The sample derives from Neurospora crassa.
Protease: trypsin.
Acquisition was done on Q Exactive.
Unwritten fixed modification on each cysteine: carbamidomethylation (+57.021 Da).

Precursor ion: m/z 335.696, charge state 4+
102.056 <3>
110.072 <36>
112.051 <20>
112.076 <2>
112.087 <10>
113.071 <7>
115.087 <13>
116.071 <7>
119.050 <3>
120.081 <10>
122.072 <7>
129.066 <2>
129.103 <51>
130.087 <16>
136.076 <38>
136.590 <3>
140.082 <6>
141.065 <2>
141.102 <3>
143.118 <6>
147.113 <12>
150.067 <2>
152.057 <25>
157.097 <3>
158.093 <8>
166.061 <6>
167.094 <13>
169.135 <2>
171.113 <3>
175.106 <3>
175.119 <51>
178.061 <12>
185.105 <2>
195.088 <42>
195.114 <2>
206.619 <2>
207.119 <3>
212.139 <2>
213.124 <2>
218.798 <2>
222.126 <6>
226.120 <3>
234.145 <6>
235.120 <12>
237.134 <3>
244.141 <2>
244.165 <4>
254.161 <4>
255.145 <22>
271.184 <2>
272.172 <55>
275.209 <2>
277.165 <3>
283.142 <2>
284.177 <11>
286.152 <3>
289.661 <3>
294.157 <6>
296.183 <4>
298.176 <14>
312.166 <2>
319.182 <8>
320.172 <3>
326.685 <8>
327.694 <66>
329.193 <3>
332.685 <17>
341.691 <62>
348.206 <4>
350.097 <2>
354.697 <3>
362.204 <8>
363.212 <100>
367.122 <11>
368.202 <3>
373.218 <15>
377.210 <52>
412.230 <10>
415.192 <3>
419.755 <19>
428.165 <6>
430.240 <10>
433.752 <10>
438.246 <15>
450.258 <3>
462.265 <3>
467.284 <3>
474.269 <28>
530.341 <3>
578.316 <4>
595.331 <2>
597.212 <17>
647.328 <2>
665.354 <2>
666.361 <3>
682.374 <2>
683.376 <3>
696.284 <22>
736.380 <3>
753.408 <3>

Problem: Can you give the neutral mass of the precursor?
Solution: 1338.755 Da, the result of (m/z minus 1.00728) times 4.

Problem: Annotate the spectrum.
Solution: [(175.119, "y1 +R"), (272.172, "y2 +P"), (136.590, "y2²⁺"), (373.218, "y3 +T"), (474.269, "y4 +T"), (467.284, "b4"), (234.145, "b4²⁺"), (298.176, "b5²⁺ +Q"), (682.374, "b6 +S"), (341.691, "b6²⁺"), (753.408, "b7 +A"), (377.210, "b7²⁺"), (433.752, "b8²⁺ +I"), (158.093, "y1-NH3"), (254.161, "y2-H2O"), (255.145, "y2-NH3"), (296.183, "b2-NH3"), (450.258, "b4-NH3"), (578.316, "b5-NH3"), (289.661, "b5-NH3²⁺"), (665.354, "b6-NH3"), (332.685, "b6-H2O²⁺"), (736.380, "b7-NH3"), (368.202, "b7-H2O²⁺"), (283.142, "internal-PGQ"), (112.087, "Imm-R-NH3")]

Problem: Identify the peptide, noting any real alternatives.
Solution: RRPGQSAITTPR
Confidence in the match: very high
Not ruled out: n/a